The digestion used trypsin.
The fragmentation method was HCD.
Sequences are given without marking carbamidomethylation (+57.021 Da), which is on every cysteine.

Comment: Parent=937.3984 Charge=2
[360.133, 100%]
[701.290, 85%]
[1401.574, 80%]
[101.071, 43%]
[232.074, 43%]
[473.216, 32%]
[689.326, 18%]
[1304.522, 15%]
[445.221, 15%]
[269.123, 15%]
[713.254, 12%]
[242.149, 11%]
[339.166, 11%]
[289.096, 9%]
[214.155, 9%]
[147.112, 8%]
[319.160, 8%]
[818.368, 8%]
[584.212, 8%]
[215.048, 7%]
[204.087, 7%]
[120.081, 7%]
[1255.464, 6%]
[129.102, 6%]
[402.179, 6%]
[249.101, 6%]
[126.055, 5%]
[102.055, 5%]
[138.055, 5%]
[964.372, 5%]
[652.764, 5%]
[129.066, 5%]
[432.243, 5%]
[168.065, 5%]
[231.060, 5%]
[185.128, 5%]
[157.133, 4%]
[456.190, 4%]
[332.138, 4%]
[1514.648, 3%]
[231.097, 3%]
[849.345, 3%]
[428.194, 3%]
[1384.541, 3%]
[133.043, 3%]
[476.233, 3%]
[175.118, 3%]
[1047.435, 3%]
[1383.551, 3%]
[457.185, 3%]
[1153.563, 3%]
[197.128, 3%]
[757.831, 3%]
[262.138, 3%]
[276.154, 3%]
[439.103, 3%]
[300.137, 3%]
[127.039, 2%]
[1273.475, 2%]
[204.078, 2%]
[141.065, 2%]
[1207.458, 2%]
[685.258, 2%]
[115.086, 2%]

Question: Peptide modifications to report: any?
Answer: Modifications to report: none.

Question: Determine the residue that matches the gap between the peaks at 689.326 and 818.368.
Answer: The peaks are 129.042 apart, matching glutamate (E) with residue mass 129.043.

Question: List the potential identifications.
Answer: ACQLPPCNDEPCLGDK
Probability correct: 0.99
Lower-ranked matches: -

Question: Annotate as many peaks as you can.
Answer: 360.133 b3, 701.290 y12 2+, 1401.574 y12, 101.071 imm. Q, 232.074 b2, 473.216 b4, 689.326 y6, 1304.522 y11, 445.221 a4, 713.254 int PPCNDE, 242.149 int QL, 289.096 int CQ, 214.155 int QL-CO, 147.112 y1, 319.160 y3, 818.368 y7, 584.212 int PPCND, 129.102 y1-H2O, 402.179 int CQL, 102.055 imm. E, 652.764 y11 2+, 432.243 y4, 456.190 b4-NH3, 332.138 a3, 1514.648 y13, 428.194 int PCLG, 1384.541 y12-NH3, 133.043 imm. C(cam), 1047.435 y9, 1383.551 y12-H2O, 757.831 y13 2+, 262.138 y2, 204.078 a2, 1207.458 y10